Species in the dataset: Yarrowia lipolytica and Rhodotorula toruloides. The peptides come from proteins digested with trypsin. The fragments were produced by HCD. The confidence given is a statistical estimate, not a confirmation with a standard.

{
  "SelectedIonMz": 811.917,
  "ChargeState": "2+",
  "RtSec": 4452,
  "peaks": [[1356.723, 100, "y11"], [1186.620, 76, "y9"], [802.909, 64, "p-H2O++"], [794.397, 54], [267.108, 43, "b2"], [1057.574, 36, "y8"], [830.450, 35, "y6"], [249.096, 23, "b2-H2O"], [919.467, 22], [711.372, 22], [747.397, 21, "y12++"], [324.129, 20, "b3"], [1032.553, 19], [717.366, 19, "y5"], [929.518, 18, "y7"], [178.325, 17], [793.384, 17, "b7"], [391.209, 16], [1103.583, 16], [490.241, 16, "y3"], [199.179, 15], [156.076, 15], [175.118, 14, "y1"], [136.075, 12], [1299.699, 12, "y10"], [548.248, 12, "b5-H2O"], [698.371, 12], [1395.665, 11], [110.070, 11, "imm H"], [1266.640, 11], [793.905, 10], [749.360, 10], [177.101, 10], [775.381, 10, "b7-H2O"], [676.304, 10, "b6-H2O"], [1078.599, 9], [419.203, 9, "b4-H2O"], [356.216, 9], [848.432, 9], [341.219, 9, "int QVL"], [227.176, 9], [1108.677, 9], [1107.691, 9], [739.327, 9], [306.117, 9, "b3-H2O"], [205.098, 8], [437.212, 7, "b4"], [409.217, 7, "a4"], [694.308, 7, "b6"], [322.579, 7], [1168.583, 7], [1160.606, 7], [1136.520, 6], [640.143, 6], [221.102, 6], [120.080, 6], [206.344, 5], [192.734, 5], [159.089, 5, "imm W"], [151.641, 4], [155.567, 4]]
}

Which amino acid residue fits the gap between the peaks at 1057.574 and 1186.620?
A residue mass of 129.043, that of glutamate (E), matches the observed gap of 129.046.

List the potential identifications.
- EHGIEQVLNIWER: high, 99%

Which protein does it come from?
Glutamate--cysteine ligase (FGENESH: predicted gene_2.91, A0A0K3CD10, Rhodotorula toruloides), residues 24 to 36.